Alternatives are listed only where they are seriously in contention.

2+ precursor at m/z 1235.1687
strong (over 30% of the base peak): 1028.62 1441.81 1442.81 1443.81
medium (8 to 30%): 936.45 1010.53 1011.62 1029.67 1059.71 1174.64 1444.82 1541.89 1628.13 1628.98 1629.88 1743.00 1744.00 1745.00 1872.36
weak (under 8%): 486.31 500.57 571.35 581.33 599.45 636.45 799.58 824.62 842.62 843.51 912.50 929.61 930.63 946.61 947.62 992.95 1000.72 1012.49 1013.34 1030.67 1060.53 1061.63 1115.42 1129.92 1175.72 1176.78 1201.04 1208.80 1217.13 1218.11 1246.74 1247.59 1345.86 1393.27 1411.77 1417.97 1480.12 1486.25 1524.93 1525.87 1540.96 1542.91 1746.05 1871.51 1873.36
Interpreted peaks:
mz,ion
636.45,y6
799.58,y7
946.61,y8
1059.71,y9
1174.64,y10
1441.81,y13
1540.96,y14
1628.13,y15
1743.00,y16
936.45,y17 2+
486.31,b5
599.45,b6
842.62,b8
1028.62,b10
581.33,b6-H2O
824.62,b8-H2O
912.50,b9-NH3
1010.53,b10-H2O
571.35,a6
1000.72,a10
1029.67,b10 iso1
1060.53,y9 iso1
1175.72,y10 iso1
Best candidate: VLSDAIKDSVPVADIFYAFSALK
Match probability: 99%
Calculated monoisotopic mass: 2468.3203 Da | Cleavages seen: 11 of 22 | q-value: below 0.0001 | Source protein: Dolichyl-diphosphooligosaccharide--protein glycosyltransferase subunit 2 (CGI_10009177, K1QHM2) | Order taken from the database: V1-A5, P11-A13, A18-K23

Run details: Sample organism: Magallana gigas. Conditions of this sample: material: gill mitochondria; extract: phosphoprotein-enriched mitochondrial proteins. Digestion was done with trypsin. Expect fragment mass errors of up to 0.5 m/z.